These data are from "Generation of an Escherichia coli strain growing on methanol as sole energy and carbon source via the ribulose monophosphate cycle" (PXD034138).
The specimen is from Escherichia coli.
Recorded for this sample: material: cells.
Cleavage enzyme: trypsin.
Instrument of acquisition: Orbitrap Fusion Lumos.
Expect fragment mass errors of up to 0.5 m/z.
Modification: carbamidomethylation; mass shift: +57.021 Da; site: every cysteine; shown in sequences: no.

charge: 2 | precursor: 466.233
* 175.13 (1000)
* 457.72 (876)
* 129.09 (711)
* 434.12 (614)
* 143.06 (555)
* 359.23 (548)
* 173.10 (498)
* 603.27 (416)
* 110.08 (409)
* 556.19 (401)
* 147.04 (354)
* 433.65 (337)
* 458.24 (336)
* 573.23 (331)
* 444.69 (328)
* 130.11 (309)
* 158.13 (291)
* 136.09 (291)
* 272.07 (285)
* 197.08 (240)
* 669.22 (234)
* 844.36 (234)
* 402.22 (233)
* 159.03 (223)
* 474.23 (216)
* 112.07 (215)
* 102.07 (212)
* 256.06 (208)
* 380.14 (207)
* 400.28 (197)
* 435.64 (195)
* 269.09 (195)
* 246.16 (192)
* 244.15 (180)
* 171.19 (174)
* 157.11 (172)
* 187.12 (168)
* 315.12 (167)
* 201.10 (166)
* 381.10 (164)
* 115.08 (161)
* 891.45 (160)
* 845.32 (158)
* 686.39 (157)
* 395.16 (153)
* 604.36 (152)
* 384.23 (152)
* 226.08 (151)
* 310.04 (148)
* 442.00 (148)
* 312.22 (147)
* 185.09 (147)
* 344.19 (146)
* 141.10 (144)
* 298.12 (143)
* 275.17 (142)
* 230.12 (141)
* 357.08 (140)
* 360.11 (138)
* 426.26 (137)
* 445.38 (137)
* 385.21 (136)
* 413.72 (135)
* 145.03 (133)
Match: [Carbamyl]-EREDLAR (75%)
Measured neutral mass: 930.451 Da
Peak labels:
175.13	y1+
246.16	y2+
359.23	y3+
474.23	y4+
603.27	y5+
173.10	b1+
458.24	b3+
573.23	b4+
686.39	b5+
157.11	y1-H2O+
158.13	y1-NH3+
312.22	b2-NH3+
556.19	b4-NH3+
145.03	a1+
360.11	y3+ isotope
604.36	y5+ isotope